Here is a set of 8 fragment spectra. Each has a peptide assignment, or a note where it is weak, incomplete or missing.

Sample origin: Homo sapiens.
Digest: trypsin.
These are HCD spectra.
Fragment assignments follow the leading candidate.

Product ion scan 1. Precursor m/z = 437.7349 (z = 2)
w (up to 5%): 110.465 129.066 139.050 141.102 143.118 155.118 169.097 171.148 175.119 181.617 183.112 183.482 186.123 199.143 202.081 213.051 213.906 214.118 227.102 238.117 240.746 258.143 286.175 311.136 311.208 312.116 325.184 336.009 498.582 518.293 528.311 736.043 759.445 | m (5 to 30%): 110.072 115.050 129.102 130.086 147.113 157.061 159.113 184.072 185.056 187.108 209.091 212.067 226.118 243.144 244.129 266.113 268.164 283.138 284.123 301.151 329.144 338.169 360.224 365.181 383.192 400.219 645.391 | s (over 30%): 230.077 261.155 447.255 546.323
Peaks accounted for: 147.113 y1; 261.155 y2; 360.224 y3; 447.255 y4; 546.323 y5; 645.391 y6; 230.077 b2; 329.144 b3; 129.102 y1-H2O; 130.086 y1-NH3; 243.144 y2-H2O; 244.129 y2-NH3; 528.311 y5-H2O; 212.067 b2-H2O; 213.051 b2-NH3; 311.136 b3-H2O; 312.116 b3-NH3; 202.081 a2; 301.151 a3; 159.113 int. VS-CO; 169.097 int. VS-H2O; 171.148 int. VV-CO; 186.123 int. NV-CO; 187.108 int. VS; 199.143 int. VV; 214.118 int. NV; 268.164 int. VVS-H2O; 286.175 int. VVS; 400.219 int. NVVS
Rank 1: N[Deamidated]NVVSVNK
Confidence: 65%
Other candidates: NN[Deamidated]VVSVNK - 35%
Too few site-determining ions to place the modification firmly.

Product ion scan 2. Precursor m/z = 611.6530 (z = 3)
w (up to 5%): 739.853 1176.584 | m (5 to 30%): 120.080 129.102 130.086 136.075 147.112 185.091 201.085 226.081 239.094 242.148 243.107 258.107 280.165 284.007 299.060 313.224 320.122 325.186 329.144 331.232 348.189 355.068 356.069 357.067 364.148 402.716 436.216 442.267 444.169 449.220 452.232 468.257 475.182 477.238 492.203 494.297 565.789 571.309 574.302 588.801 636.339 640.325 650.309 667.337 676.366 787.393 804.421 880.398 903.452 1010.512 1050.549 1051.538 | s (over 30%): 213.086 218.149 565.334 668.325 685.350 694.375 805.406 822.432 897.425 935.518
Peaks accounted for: 147.112 y1; 218.149 y2; 331.232 y3; 494.297 y4; 565.334 y5; 694.375 y6; 822.432 y7; 935.518 y8; 468.257 y8++; 1050.549 y9; 574.302 y10++; 313.224 b3; 442.267 b4; 571.309 b5; 685.350 b6; 897.425 b8; 449.220 b8++; 1010.512 b9; 129.102 y1-H2O; 130.086 y1-NH3; 676.366 y6-H2O; 804.421 y7-H2O; 805.406 y7-NH3; 402.716 y7-H2O++; 565.789 y10-NH3++; 667.337 b6-H2O; 668.325 b6-NH3; 880.398 b8-NH3; 185.091 int. PD-CO; 201.085 int. AE; 213.086 int. PD; 242.148 int. LQ; 258.107 int. QE; 329.144 int. QEA; 348.189 int. AYI; 364.148 int. EAY; 444.169 int. AEEN; 136.075 imm. Y
Rank 1: KLAEENPDLQEAYIAK via the M+1 peak
Confidence: 90%
Other candidates: none close
Modified residues: none
Calculated mass: 1830.9363 Da
Matched intensity: 79%

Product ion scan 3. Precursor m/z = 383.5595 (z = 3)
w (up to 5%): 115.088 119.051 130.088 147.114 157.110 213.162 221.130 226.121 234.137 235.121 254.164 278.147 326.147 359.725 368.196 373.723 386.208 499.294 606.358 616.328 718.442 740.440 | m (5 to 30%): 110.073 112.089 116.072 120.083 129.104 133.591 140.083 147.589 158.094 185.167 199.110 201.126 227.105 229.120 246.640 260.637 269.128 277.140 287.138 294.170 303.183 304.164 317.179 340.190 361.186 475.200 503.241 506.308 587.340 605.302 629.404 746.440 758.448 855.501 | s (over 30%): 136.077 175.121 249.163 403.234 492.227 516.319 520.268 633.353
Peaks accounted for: 175.121 y1; 304.164 y2; 403.234 y3; 516.319 y4; 629.404 y5; 758.448 y6; 855.501 y7; 506.308 y8++; 294.170 b2; 147.589 b2++; 520.268 b4; 260.637 b4++; 633.353 b5; 317.179 b5++; 746.440 b6; 373.723 b6++; 157.110 y1-H2O; 158.094 y1-NH3; 287.138 y2-NH3; 386.208 y3-NH3; 499.294 y4-NH3; 740.440 y6-H2O; 277.140 b2-NH3; 503.241 b4-NH3; 616.328 b5-NH3; 718.442 a6; 185.167 int. LV-CO; 199.110 int. PQ[Deamidated]-CO; 201.126 int. VE-CO; 213.162 int. LV; 227.105 int. PQ[Deamidated]; 229.120 int. VE; 254.164 int. RP; 340.190 int. PQ[Deamidated]L; 110.073 imm. H; 112.089 imm. R-NH3
Rank 1: HRPQ[Deamidated]LLVER
Confidence: 99%
Other candidates: none close
Modified residues: deamidation on Q4
Calculated mass: 1147.6462 Da
Matched intensity: 60%

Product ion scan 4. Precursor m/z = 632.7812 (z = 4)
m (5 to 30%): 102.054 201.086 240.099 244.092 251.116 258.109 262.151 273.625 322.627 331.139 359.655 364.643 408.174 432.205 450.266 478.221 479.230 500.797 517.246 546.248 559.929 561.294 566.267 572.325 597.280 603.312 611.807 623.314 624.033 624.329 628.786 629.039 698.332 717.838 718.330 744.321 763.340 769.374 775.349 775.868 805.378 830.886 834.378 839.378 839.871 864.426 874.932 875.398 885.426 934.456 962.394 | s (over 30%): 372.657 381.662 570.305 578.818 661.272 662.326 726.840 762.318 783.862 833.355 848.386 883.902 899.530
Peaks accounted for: 262.151 y2; 478.221 y4; 611.807 y10++; 662.326 y11++; 726.840 y12++; 783.862 y13++; 848.386 y14++; 883.902 y15++; 432.205 b3; 546.248 b4; 273.625 b4++; 661.272 b5; 331.139 b5++; 762.318 b6; 381.662 b6++; 833.355 b7; 962.394 b8; 718.330 y6-NH3; 717.838 y12-H2O++; 775.349 y13-NH3++; 839.378 y14-H2O++; 839.871 y14-NH3++; 875.398 y15-NH3++; 322.627 b5-NH3++; 372.657 b6-H2O++; 408.174 b7-H2O++; 201.086 int. AE; 244.092 int. EN; 102.054 imm. E
Rank 1: RM[Oxidation]QNDTAENETTEKEEKSESR
Confidence: 99%
Other candidates: none close
Modified residues: oxidation on M2
Calculated mass: 2527.1093 Da
Matched intensity: 61%

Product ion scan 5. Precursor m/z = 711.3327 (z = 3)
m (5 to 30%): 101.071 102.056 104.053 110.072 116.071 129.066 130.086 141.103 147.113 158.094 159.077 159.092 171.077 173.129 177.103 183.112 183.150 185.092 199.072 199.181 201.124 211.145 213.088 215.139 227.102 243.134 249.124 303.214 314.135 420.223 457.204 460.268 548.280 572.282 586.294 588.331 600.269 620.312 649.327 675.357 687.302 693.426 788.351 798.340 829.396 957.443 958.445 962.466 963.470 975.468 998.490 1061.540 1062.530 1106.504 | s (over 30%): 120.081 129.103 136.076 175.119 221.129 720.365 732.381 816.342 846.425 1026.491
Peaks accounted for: 175.119 y1; 460.268 y3; 588.331 y5; 675.357 y6; 732.381 y7; 846.425 y8; 975.468 y9; 1106.504 y10; 600.269 b6; 687.302 b7; 816.342 b8; 457.204 b9++; 1026.491 b10; 158.094 y1-NH3; 829.396 y8-NH3; 957.443 y9-H2O; 958.445 y9-NH3; 798.340 b8-H2O; 572.282 a6; 788.351 a8; 998.490 a10; 314.135 int. SEP; 102.056 imm. E; 104.053 imm. M; 159.092 imm. W
Rank 1: DDGRGVSEPLMENGSGAWVR
Confidence: 99%
Other candidates: none close
Modified residues: none
Calculated mass: 2130.9753 Da
Matched intensity: 43%

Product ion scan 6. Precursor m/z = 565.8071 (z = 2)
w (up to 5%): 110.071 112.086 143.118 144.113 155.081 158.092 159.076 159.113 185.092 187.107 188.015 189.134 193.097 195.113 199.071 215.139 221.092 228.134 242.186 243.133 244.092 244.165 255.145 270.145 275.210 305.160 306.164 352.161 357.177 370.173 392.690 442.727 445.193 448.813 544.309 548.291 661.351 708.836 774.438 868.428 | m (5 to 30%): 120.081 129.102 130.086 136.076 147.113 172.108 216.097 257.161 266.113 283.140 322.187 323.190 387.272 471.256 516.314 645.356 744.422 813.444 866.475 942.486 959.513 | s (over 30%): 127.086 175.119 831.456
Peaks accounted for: 175.119 y1; 387.272 y3; 516.314 y4; 645.356 y5; 744.422 y6; 831.456 y7; 959.513 y8; 172.108 b1; 158.092 y1-NH3; 257.161 y2-NH3; 813.444 y7-H2O; 942.486 y8-NH3; 471.256 y8-H2O++; 283.140 b2-NH3; 370.173 b3-NH3; 144.113 a1; 159.113 int. SV-CO; 187.107 int. SV; 215.139 int. EI-CO; 216.097 int. QS; 243.133 int. EI; 445.193 int. SVEE; 112.086 imm. R-NH3
Rank 1: [Carbamyl]-KQSVEEIVR
Confidence: 90%
Other candidates: none close
Modified residues: carbamylation on the N-terminus
Calculated mass: 1129.6091 Da
Matched intensity: 59%

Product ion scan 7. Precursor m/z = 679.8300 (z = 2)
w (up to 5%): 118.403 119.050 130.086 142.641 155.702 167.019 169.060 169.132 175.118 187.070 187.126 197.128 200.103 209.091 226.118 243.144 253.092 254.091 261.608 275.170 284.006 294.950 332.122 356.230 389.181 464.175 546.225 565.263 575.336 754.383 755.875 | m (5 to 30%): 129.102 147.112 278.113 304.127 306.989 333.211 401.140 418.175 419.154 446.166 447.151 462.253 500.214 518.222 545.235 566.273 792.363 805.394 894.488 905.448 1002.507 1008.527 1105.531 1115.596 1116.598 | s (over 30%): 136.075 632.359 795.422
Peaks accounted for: 147.112 y1; 333.211 y3; 462.253 y4; 575.336 y5; 632.359 y6; 795.422 y7; 894.488 y8; 1008.527 y9; 187.070 b2; 464.175 b4; 129.102 y1-H2O; 130.086 y1-NH3; 169.060 b2-H2O; 332.122 b3-H2O; 446.166 b4-H2O; 447.151 b4-NH3; 545.235 b5-H2O; 278.113 int. YN; 136.075 imm. Y
Rank 1: EGYNVYGIESVK via the M+1 peak
Confidence: 90%
Other candidates: none close
Modified residues: none
Calculated mass: 1356.6561 Da
Matched intensity: 60%

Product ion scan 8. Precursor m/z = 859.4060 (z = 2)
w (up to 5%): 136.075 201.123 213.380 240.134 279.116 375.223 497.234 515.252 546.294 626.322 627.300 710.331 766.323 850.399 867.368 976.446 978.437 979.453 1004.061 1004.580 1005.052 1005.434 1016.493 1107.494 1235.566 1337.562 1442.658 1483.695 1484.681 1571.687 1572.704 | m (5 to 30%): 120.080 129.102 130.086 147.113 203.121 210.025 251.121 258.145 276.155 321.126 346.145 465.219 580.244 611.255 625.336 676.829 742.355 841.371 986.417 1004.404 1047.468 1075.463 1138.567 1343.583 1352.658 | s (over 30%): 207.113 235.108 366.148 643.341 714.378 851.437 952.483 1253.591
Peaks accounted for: 147.113 y1; 276.155 y2; 375.223 y3; 643.341 y6; 714.378 y7; 851.437 y8; 952.483 y9; 1138.567 y10; 1253.591 y11; 627.300 y11++; 1352.658 y12; 676.829 y12++; 1483.695 y13; 742.355 y13++; 235.108 b2; 366.148 b3; 465.219 b4; 580.244 b5; 766.323 b6; 867.368 b7; 1075.463 b9; 1343.583 b12; 1442.658 b13; 1571.687 b14; 129.102 y1-H2O; 130.086 y1-NH3; 258.145 y2-H2O; 625.336 y6-H2O; 986.417 b8-H2O; 207.113 a2; 1047.468 a9; 850.399 prec-H2O++; 251.121 int. FM-CO; 279.116 int. FM; 346.145 int. MVN[Deamidated]; 497.234 int. PGNVE; 120.080 imm. F
Rank 1: SFMVN[Deamidated]WTHAPGNVEK
Confidence: 99%
Other candidates: none close
Modified residues: deamidation on N5
Calculated mass: 1716.7930 Da
Matched intensity: 85%